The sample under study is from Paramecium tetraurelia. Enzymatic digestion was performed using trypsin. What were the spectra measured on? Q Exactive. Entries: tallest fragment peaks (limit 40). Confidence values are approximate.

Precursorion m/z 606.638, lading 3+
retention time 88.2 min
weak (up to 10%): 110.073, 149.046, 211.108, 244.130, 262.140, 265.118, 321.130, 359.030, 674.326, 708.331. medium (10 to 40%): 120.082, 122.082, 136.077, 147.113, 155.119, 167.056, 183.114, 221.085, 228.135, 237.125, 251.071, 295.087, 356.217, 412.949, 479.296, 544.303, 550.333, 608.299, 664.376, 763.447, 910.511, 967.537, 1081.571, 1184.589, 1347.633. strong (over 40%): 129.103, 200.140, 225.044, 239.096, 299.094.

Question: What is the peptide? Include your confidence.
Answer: NLAATYCNGFVNAGFKK
Reliability: 99%

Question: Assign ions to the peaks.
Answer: imm F = 120.082 | y1-H2O = 129.103 | imm Y = 136.077 | y1 = 147.113 | a2 = 200.140 | b2-NH3 = 211.108 | b2 = 228.135 | int. TY-CO = 237.125 | int. AAT = 244.130 | int. TY = 265.118 | y4 = 479.296 | y5 = 550.333 | y6 = 664.376 | y12^2 = 674.326 | y7 = 763.447 | y8 = 910.511 | y9 = 967.537 | y10 = 1081.571 | y11 = 1184.589 | y12 = 1347.633

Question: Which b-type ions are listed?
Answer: b2.

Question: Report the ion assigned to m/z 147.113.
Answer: The identity of the m/z 147.113 peak is y1: the last residue (K), charge 1+.

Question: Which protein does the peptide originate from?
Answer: Uncharacterized protein (GSPATT00025361001, A0EBG0), residues 350 to 366; number of other genes with the same peptide: 1.